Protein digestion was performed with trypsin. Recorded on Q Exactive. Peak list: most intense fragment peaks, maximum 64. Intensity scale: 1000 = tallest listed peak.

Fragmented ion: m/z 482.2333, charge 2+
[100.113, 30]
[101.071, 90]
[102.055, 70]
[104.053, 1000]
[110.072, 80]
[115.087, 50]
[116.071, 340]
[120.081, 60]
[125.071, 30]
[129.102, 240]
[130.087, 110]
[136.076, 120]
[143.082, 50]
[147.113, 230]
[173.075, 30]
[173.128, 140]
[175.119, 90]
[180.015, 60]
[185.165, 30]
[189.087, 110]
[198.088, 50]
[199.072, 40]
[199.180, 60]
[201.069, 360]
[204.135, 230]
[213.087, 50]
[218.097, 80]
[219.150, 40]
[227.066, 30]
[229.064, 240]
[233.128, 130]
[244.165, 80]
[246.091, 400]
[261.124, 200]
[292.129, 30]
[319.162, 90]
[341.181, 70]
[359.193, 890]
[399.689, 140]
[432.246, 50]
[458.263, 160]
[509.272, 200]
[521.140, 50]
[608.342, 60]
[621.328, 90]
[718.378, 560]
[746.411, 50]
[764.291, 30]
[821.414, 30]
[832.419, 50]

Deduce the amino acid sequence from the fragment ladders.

Converting the precursor at m/z 482.2333 (2+) to neutral mass gives 962.452 Da.

y fragments, read from the C-terminus, starting with one water and one proton (19.018):
y1 147.113: +128.095 = K
y3 359.193: +212.080 = a gap that may be D + P (this step gives no order)
y4 458.263: +99.070 = V
y5 621.328: +163.065 = Y
y6 718.378: +97.050 = P
y7 832.419: +114.041 = N
From the last y ion up to MH+: 131.04 = M

From these steps alone: MNPYV[212.080]K.

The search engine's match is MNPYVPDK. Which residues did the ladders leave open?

212.080 Da is PD, whose residues add up to 212.080.
Total: 962.453 Da calculated, 962.452 Da from the precursor.

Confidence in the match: 0.99
Peak labels: y1 at 147.113, y3 at 359.193, y4 at 458.263, y5 at 621.328, y6 at 718.378, y7 at 832.419, b2 at 246.091, y1-18 at 129.102, y1-17 at 130.087, y3-18 at 341.181, b2-17 at 229.064, a2 at 218.097, PD internal at 213.087, PY-28 internal at 233.128, PY internal at 261.124, M immonium at 104.053, Y immonium at 136.076